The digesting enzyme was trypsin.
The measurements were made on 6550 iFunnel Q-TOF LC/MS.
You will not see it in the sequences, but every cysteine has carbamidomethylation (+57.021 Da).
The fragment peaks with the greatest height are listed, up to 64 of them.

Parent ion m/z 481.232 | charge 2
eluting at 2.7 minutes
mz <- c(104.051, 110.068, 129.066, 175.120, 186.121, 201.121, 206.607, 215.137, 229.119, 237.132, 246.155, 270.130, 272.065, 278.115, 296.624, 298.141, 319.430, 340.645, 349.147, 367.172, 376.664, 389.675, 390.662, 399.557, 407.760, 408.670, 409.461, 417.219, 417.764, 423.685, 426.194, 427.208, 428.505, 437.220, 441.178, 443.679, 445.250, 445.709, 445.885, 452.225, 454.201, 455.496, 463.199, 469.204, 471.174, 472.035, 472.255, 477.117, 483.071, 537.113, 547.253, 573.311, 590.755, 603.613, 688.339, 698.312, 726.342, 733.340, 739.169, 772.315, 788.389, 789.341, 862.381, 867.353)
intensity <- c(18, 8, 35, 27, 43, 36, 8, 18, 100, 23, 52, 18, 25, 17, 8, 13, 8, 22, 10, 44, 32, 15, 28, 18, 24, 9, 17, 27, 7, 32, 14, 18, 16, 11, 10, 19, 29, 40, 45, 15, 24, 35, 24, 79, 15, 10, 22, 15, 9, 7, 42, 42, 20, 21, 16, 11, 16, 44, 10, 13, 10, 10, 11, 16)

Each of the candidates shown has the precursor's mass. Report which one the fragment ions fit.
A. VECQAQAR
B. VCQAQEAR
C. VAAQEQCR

Result: A, VECQAQAR. In terms of matched b and y ions, the counts are 8 for A, 3 for B and 3 for C.

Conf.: very strong
Fragment matches: y1 (175.120), a2 (201.121), b2 (229.119), y2 (246.155), y6++ (367.172), y4 (445.250), y5 (573.311), y6 (733.340), y7 (862.381)